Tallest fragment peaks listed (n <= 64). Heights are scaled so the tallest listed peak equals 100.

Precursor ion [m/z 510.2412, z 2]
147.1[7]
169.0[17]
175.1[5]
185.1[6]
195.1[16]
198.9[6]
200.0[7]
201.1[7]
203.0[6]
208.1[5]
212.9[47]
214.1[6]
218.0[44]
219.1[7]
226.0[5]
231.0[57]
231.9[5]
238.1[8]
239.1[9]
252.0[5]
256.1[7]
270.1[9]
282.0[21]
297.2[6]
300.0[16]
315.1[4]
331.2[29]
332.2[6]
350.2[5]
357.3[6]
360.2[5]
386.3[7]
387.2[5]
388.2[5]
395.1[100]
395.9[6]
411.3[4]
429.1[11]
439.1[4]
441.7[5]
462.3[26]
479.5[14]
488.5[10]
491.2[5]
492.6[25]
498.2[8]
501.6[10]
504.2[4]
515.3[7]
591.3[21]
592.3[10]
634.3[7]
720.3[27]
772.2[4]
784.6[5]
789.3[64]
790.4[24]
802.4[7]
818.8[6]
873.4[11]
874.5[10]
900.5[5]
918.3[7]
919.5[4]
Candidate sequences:
1) TES[-18.0106]EEMLAK (high, 90%)
Elemental formula: C42H70N10O17S; Precursor mass error: +3.7 ppm; Explained intensity: 64%; Backbone bonds with an ion: 8 of 8; Source protein: Pyruvate kinase I (pykF, P0AD62); Organism: Escherichia coli; Neutral mass: 1018.468 Da
Labelled peaks: y1 147.1 | y2 218.0 | y3 331.2 | y4 462.3 | y5 591.3 | y6 720.3 | y7 789.3 | y7(2+) 395.1 | y8 918.3 | b2 231.0 | b3 300.0 | b4 429.1 | b7 802.4 | b8 873.4 | y2-H2O 200.0 | y2-NH3 201.1 | b2-H2O 212.9 | b3-H2O 282.0 | a2 203.0 | y5+i 592.3 | y7+i 790.4

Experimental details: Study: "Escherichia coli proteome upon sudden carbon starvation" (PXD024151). Species sampled: Escherichia coli. Recorded for this sample: material: cells. Cleavage enzyme: trypsin. The mass spectrometer used was LTQ Orbitrap Elite, with CID as the fragmentation method. Low-resolution MS/MS; allow 0.5 m/z on fragment masses.